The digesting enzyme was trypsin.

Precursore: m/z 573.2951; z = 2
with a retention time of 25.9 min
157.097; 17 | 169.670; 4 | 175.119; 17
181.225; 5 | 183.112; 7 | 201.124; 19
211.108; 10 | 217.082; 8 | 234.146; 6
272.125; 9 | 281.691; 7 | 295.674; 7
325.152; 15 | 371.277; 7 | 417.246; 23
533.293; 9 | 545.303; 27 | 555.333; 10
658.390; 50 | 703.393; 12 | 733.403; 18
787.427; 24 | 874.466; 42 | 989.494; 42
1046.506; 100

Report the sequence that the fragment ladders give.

Precursor at m/z 573.2951 and 2+, hence neutral mass 1144.576 Da.

Take water plus a proton (19.018) as the start and read the y series from the C-terminus:
y1 175.119: +156.101 = R
y3 417.246: +242.127 = a gap that may be E + L/I, or K + N (this step gives no order)
y4 545.303: +128.057 = Q
y5 658.390: +113.087 = L/I
y6 787.427: +129.037 = E
y7 874.466: +87.039 = S
y8 989.494: +115.028 = D
y9 1046.506: +57.012 = G
From the final y ion to the full peptide (MH+): 99.08 = V

Starting from a proton (1.007), the b series reads from the N-terminus:
b 157.097: +156.090 = a gap that may be R, or G + V (this step gives no order)
b 272.125: +115.028 = D

Reading, N- to C-terminus: VGDSELQ<242.127>R (unresolved stretches are given as masses). L stands for leucine or isoleucine, which have the same mass.

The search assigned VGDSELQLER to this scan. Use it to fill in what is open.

Gap 242.127 -> LE (242.127)
Whole peptide: calculated 1144.572 Da, measured 1144.576.

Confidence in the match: near certain
Labelled peaks:
* 1046.506 = y9+
* 658.390 = y5+
* 989.494 = y8+
* 874.466 = y7+
* 545.303 = y4+
* 787.427 = y6+
* 417.246 = y3+
* 157.097 = b2+
* 175.119 = y1+
* 272.125 = b3+
* 217.082 = internal-SE